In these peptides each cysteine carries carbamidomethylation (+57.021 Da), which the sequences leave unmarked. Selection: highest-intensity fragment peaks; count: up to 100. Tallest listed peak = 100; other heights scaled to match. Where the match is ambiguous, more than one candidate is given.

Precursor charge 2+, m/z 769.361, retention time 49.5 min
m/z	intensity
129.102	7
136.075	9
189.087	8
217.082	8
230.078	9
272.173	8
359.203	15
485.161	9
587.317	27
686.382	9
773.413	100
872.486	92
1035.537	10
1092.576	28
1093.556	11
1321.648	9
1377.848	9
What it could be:
* TDGGDGYVSVEVSPR (99%)
Elemental formula: C64H100N18O26
Calculated monoisotopic mass: 1536.7056 Da
Share of listed intensity explained: 93%
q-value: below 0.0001
Order not shown by the fragments: T1-D2, G3-D5, E11-V12, P14-R15
Explained peaks: 272.173 y2 | 359.203 y3 | 587.317 y5 | 686.382 y6 | 773.413 y7 | 872.486 y8 | 1035.537 y9 | 1092.576 y10 | 1321.648 y13 | 217.082 b2 | 485.161 b6-H2O | 189.087 a2 | 230.078 int(DGG) | 136.075 Y immonium

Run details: Species: Solanum lycopersicum. Conditions of this sample: strain: Micro-Tom; material: stamens from 10 mm floral buds. The peptides come from proteins digested with trypsin. The instrument was Q Exactive.